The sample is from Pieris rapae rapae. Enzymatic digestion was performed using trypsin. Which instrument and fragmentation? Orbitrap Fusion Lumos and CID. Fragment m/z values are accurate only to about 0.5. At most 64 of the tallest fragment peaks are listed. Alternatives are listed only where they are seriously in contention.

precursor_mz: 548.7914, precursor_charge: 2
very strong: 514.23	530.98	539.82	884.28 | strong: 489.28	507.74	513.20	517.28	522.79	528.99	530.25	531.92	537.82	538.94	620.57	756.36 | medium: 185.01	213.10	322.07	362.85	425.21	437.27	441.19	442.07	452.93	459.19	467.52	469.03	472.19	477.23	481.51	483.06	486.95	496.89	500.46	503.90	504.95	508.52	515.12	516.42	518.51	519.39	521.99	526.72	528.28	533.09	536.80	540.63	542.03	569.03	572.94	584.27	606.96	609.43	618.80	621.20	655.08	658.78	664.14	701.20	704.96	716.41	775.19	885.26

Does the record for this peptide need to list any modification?
No modifications to list.

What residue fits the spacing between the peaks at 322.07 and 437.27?
The separation is 115.20, consistent with aspartate (D) at residue mass 115.03.

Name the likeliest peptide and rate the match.
  IVGATAFDFR, near certain

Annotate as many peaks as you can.
p-H2O²⁺ 539.82, y8 884.28, b6 513.20, y6 756.36, y4 584.27, b2 213.10, y2 322.07, y5 655.08, y8 M+1 885.26, b8 775.19, y3 437.27, a2 185.01

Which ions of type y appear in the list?
y2, y3, y4, y5, y6 and y8.

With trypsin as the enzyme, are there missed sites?
Count: 0.